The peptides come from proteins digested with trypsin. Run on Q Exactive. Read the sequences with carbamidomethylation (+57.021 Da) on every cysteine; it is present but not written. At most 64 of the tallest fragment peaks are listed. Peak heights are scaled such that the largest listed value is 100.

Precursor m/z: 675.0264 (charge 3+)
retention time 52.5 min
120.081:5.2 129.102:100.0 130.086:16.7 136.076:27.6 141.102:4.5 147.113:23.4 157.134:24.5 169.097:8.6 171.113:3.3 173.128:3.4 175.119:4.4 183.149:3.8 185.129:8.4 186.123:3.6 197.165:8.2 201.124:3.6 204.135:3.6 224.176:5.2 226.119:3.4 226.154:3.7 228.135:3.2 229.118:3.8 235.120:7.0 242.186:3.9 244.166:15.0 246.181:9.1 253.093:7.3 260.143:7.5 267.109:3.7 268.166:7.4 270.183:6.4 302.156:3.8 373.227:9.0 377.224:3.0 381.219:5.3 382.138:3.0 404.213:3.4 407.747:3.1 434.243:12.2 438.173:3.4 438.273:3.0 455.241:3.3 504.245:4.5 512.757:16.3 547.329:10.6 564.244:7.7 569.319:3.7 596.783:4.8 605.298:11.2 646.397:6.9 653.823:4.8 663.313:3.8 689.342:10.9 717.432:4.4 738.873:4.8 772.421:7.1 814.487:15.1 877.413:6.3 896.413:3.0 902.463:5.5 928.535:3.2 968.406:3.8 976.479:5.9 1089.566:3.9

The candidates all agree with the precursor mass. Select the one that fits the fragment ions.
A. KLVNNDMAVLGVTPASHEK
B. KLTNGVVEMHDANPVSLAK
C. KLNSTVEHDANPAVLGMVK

Answer: C
A count of matched b and y ions gives 3 for A, 2 for B and 18 for C.

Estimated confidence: 0.99
Fragment assignments: 129.102 (y1-H2O); 130.086 (y1-NH3); 147.113 (y1); 224.176 (b2-H2O); 242.186 (b2); 246.181 (y2); 268.166 (PAV internal); 270.183 (VLG internal); 302.156 (LGM internal); 377.224 (y3); 382.138 (EHD internal); 407.747 (y8++); 434.243 (y4); 438.173 (HDAN internal); 438.273 (PAVLG internal); 455.241 (b8++); 504.245 (b9-NH3++); 512.757 (b9++); 547.329 (y5); 596.783 (b11-NH3++); 605.298 (b11++); 646.397 (y6); 653.823 (b12++); 689.342 (b13++); 717.432 (y7); 738.873 (b14++); 772.421 (b7); 814.487 (y8); 928.535 (y9)